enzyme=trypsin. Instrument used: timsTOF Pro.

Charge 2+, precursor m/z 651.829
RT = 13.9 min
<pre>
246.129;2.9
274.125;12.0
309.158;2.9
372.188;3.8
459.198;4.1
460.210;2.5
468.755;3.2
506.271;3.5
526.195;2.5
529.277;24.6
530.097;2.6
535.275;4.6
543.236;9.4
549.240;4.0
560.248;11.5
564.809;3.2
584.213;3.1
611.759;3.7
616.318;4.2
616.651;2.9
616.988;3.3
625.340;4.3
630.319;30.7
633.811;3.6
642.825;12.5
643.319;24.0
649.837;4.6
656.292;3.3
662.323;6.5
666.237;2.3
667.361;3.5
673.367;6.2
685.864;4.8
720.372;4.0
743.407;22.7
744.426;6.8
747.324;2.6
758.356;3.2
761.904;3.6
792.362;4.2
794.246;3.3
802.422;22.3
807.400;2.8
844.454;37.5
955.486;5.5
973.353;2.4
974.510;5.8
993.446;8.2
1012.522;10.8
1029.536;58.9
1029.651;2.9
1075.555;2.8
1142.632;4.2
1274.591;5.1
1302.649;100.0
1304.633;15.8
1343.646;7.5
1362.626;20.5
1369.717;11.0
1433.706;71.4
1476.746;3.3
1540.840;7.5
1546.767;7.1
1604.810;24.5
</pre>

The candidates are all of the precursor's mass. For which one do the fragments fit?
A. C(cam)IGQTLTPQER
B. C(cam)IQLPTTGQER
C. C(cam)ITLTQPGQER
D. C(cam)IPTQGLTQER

Answer A: C(cam)IGQTLTPQER. Looking at matched b and y ions, we get 9 for A, 3 for B, 3 for C and 3 for D.

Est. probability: 99%
Identified fragments: 246.129 a2 | 274.125 b2 | 459.198 b4 | 506.271 y9-H2O++ | 529.277 y4 | 560.248 b5 | 630.319 y5 | 642.825 parent-H2O++ | 643.319 parent-NH3++ | 743.407 y6 | 844.454 y7 | 955.486 y8-NH3 | 1012.522 y9-NH3 | 1029.536 y9 | 1142.632 y10 | 1302.649 parent